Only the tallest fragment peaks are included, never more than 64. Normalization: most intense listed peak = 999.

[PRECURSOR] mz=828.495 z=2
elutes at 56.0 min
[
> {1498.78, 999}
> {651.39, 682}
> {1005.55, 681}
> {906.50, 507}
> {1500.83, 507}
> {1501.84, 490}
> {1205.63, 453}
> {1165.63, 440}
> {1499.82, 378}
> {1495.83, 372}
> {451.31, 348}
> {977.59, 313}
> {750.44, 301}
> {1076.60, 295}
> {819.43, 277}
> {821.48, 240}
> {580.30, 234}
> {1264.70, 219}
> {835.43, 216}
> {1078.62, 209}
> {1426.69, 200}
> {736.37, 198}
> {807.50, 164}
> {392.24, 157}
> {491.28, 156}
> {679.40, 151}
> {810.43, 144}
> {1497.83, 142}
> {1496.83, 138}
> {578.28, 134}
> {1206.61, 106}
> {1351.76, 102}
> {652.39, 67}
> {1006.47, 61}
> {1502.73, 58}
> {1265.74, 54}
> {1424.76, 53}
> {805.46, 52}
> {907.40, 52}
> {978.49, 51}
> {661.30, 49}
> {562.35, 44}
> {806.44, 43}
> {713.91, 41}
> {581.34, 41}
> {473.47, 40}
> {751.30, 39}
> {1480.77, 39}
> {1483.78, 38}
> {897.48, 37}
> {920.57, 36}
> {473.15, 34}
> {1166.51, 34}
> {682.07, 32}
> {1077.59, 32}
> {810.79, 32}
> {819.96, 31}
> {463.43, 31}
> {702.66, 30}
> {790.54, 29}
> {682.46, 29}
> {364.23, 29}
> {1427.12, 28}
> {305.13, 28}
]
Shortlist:
1. [+304.2071]-SVSTGVAVAEK[+304.2071] (99%)
Monoisotopic mass: 1654.9751 Da
Matched intensity: 63%
Cleavages seen: 10 of 10
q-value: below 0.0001
From protein: Integral membrane protein (KY5_7832, A0A291QLY3)
Protein positions: 443-453
Observed mass: 1654.975 Da
Peaks accounted for:
364.23,a1
392.24,b1
451.31,y1
463.43,a2
473.15,b2-H2O
491.28,b2
562.35,y2-H2O
578.28,b3
580.30,y2
581.34,y2 isotope
651.39,y3
652.39,y3 isotope
661.30,b4-H2O
679.40,b4
736.37,b5
750.44,y4
751.30,y4 isotope
807.50,a6
819.43,p-H2O++
821.48,y5
835.43,b6
906.50,b7
907.40,b7 isotope
920.57,y6
977.59,y7
978.49,y7 isotope
1005.55,b8
1006.47,b8 isotope
1076.60,b9
1077.59,b9 isotope
1078.62,y8
1165.63,y9
1166.51,y9 isotope
1205.63,b10
1206.61,b10 isotope
1264.70,y10
1265.74,y10 isotope

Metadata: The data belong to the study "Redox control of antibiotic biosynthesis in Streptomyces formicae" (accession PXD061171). This sample is of Streptomyces formicae origin. Experimental condition: material: whole-cell biomass; medium: SFM agar; time: 5 days growth. Protein cleavage by trypsin. Which instrument and fragmentation? Orbitrap Eclipse and CID. Fragment m/z values are accurate only to about 0.5.